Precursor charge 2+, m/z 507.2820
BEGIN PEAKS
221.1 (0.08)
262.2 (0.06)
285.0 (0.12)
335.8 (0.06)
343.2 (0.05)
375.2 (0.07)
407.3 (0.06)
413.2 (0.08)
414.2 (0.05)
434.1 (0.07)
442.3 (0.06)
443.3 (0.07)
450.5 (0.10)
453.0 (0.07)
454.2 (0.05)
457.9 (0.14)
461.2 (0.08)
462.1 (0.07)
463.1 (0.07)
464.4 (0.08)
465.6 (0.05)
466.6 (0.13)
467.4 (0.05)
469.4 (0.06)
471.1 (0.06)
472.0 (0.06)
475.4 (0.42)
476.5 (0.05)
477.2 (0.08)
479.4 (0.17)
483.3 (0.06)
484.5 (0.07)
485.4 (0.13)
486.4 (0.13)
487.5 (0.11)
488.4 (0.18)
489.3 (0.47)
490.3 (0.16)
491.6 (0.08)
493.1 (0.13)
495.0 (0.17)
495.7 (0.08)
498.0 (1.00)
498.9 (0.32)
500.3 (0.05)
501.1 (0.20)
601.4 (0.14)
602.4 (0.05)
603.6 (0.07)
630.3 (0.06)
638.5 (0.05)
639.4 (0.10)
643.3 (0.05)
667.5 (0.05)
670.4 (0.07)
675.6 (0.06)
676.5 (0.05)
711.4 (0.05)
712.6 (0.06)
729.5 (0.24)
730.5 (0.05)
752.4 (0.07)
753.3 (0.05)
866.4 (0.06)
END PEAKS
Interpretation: M(ox)HQLLLSR
Probability correct: 99%
Modifications: oxidation on M1
Elemental formula: C43H76N14O12S
Calculated mass: 1012.5488 Da
Precursor mass error: +0.7 ppm
Share of listed intensity explained: 31%
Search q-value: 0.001
Measured neutral mass: 1012.549 Da
Cleavage: one end was not made by the enzyme
Annotated peaks: 262.2 y(2) | 375.2 y(3) | 488.4 y(4) | 601.4 y(5) | 729.5 y(6) | 866.4 y(7) | 285.0 b(2) | 413.2 b(3) | 639.4 b(5) | 752.4 b(6) | 711.4 y(6)-H2O | 498.0 precursor-H2O++ | 602.4 y(5) isotope | 730.5 y(6) isotope

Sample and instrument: For these measurements the instrument was Orbitrap Fusion ETD and fragmentation was done by CID. Fragment masses are of low resolution, good to about 0.5 m/z. Origin: chemical peptide synthesis.